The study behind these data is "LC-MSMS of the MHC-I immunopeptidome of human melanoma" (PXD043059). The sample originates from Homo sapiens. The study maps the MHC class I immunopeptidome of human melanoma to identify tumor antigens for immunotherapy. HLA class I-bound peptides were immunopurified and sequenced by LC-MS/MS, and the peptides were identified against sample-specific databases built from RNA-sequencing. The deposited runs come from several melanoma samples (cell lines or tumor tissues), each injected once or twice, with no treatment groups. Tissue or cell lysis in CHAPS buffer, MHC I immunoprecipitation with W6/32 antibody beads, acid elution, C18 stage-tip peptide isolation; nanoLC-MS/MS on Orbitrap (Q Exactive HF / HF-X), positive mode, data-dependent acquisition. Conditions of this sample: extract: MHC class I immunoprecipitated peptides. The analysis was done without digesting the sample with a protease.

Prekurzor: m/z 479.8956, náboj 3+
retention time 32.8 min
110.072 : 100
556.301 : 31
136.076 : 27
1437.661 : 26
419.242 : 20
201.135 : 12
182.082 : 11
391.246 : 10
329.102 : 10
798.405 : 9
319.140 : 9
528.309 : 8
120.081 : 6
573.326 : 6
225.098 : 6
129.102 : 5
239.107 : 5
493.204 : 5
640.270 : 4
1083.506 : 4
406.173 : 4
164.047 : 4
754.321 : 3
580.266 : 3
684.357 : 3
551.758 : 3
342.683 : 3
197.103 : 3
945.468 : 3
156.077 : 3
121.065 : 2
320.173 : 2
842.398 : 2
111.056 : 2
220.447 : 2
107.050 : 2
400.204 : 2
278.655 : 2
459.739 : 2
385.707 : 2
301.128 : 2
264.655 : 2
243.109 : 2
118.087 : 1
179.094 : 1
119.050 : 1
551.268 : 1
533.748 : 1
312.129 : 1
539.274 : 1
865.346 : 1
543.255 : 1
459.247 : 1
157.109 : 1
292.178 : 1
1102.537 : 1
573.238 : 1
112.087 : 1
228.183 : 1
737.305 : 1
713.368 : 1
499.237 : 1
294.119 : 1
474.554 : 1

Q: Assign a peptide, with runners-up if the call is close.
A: RYVHQNFSSHY, probability 99%

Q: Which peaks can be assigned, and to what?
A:
  110.072 H immonium
  112.087 R-NH3 immonium
  120.081 F immonium
  136.076 Y immonium
  182.082 y1
  197.103 int(SH-CO)
  225.098 int(SH)
  243.109 int(QN)
  278.655 b4++
  292.178 a2
  294.119 int(SSH-H2O)
  301.128 y2-H2O
  312.129 int(SSH)
  319.140 y2
  320.173 b2
  342.683 b5++
  391.246 a3
  406.173 y3
  419.242 b3
  493.204 y4
  528.309 a4
  539.274 b4-NH3
  551.268 b9-H2O++
  551.758 b9-NH3++
  556.301 b4
  640.270 y5
  684.357 b5
  754.321 y6
  798.405 b6
  865.346 y7-NH3
  945.468 b7
  1437.661 p

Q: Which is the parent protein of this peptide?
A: Ras-related protein Rab-38 (RAB38, P57729), residues 28 to 38.

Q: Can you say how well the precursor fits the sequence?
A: The mass error is +4.5 ppm, as the calculated m/z is 479.8935.

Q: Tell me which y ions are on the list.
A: y1, y2, y3, y4, y5 and y6.